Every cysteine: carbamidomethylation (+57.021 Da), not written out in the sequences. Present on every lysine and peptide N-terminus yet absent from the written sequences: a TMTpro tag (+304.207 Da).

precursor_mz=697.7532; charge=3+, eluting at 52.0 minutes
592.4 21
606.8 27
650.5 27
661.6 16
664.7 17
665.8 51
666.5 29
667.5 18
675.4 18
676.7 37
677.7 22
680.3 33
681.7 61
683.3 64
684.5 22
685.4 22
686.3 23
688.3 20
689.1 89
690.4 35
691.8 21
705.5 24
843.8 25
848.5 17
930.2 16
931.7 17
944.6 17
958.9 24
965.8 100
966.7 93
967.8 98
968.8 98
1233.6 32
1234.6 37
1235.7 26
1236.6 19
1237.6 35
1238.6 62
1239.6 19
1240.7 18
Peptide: TSVISSPKPPATAAR, secure, 99%
PTMs: only the fixed ones; Molecular formula: C80[13C]14H161N21[15N]4O27; Calculated monoisotopic mass: 2090.2345 Da; Intensity explained: 18%; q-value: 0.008; Measured neutral mass: 2090.238 Da; Order not shown by the fragments: S2-V3, P7-K8, P9-A14
Annotation:
m/z 683.3: y7
m/z 650.5: y10(2+)
m/z 606.8: y9(2+)
m/z 843.8: y14(2+)
m/z 705.5: b4
m/z 958.9: b14(2+)
m/z 684.5: y7 13C
m/z 691.8: precursor-18(3+)
m/z 592.4: b3

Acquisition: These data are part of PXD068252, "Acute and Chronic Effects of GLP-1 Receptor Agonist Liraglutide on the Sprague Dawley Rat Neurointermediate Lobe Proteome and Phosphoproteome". Sample organism: Rattus norvegicus. Sample conditions: material: neurointermediate lobe of pituitary; strain: Sprague Dawley; fraction: 12. Proteolytic enzyme: trypsin. Fragmentation was carried out by CID, with Orbitrap Fusion Lumos as the instrument. Fragments were measured at unit resolution, so match them within 0.5 m/z.